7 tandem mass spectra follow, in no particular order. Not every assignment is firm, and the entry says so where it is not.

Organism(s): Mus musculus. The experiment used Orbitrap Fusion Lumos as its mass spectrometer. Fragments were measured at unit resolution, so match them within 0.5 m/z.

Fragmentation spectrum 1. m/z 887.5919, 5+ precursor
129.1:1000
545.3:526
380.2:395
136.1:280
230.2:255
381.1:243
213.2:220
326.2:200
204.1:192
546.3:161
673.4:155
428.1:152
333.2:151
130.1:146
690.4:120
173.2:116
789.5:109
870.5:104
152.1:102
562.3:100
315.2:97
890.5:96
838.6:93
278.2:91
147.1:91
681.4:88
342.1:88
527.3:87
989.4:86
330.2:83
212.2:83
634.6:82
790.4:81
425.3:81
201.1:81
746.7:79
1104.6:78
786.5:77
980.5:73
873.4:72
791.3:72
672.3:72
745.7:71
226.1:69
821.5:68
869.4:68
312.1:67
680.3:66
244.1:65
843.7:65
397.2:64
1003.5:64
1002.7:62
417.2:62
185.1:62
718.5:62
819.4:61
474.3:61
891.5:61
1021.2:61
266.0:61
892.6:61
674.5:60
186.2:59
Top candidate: unknown

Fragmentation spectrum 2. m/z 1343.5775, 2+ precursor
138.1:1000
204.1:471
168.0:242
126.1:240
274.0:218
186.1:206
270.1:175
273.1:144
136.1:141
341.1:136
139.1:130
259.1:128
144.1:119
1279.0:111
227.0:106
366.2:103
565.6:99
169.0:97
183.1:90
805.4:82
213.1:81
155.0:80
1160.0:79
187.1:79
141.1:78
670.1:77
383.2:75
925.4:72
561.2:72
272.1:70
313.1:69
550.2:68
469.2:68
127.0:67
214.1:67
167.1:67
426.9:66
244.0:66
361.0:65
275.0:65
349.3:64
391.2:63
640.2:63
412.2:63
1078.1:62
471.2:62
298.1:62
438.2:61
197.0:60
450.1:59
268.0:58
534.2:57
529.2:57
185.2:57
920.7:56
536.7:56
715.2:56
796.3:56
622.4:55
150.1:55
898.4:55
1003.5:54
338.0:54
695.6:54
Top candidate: no reliable match

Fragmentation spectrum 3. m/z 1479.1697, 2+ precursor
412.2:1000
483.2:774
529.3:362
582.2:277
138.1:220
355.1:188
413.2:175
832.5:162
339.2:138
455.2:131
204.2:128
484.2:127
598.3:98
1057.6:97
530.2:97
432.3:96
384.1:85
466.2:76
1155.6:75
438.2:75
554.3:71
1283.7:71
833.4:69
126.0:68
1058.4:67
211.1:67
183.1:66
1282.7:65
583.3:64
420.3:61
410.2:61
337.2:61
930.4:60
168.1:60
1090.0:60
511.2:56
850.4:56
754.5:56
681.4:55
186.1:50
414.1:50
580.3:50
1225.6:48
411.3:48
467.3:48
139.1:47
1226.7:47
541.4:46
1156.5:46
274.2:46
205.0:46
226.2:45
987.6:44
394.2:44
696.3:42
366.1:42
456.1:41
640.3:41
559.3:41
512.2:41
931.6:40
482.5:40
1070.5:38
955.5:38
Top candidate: (-nh3)-QENGAVVPLQAGDGEEGPAPQPHS(ph)PPSTK
Confidence: 0.99
Competing matches: nothing close
Modified residues: ammonia loss on the N-terminus and phosphorylation on S24 | Chemical formula: C123H190N35O48P | Monoisotopic mass: 2956.3240 Da | Precursor error: +0.3 ppm | Order not shown by the fragments: Q1-N3, P8-A19, P20-Q21, P22-H23, P26-K29
Matched peaks:
y4	432.3
y5	529.3
y6	696.3
y8	930.4
y10	1155.6
b3	355.1
b4	412.2
b5	483.2
b6	582.2
b7	681.4
y5-H2O	511.2
y6-H3PO4	598.3
y8-H3PO4	832.5
y10-H3PO4	1057.6
y12-H3PO4	1225.6
y13-H3PO4	1282.7
y22-H3PO4(2+)	1090.0
b3-H2O	337.2
b4-H2O	394.2
b5-NH3	466.2
a4	384.1
a5	455.2
a6	554.3
b4 iso1	413.2
b5 iso1	484.2
y5 iso1	530.2
b6 iso1	583.3
y8 iso1	931.6
y10 iso1	1156.5

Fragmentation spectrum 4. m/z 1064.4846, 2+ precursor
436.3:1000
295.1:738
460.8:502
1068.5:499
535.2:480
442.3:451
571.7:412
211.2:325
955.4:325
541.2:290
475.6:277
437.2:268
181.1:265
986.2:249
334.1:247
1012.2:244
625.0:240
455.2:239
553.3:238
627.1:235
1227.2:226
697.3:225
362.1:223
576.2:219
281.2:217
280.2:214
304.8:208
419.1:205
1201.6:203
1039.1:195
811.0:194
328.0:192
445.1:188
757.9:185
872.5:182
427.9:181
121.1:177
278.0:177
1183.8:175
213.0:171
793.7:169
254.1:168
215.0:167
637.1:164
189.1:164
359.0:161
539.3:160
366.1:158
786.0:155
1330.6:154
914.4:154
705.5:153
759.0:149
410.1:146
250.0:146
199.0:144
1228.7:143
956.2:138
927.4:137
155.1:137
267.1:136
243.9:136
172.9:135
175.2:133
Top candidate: no peptide assigned

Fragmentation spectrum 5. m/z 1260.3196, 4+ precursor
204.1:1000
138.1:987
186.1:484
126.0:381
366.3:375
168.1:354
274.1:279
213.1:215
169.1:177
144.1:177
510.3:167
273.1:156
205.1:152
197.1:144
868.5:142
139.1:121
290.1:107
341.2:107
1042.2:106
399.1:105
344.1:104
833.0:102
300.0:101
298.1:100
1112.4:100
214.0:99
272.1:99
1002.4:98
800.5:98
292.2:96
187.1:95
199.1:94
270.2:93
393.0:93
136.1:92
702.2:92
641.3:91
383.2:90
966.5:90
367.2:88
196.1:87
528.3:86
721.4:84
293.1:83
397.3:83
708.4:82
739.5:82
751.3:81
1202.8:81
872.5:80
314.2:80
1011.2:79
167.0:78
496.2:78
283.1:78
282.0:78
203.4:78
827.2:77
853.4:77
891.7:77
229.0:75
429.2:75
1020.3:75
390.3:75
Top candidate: unidentified

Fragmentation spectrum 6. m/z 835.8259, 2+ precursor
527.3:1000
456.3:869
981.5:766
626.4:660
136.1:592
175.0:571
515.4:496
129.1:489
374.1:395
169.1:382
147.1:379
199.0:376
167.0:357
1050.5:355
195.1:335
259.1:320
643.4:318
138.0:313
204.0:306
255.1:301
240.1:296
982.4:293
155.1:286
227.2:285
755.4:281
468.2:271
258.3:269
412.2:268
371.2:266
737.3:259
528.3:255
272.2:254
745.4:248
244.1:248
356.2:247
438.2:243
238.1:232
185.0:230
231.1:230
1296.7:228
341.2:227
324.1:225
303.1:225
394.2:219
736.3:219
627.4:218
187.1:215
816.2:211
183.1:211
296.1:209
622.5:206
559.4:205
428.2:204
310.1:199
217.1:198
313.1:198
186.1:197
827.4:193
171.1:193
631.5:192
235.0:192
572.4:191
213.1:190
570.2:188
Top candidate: not identified

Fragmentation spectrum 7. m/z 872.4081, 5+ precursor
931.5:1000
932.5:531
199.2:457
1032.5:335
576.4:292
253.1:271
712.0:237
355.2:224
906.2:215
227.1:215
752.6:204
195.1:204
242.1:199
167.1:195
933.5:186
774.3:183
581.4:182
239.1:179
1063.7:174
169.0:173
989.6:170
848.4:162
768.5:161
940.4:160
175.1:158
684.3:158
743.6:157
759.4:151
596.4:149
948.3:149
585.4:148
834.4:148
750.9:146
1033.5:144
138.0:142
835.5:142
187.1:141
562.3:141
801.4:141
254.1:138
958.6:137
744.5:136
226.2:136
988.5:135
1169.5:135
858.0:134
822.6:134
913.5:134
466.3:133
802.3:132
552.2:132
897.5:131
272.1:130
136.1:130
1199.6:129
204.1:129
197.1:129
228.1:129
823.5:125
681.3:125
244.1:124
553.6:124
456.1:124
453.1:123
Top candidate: no peptide assigned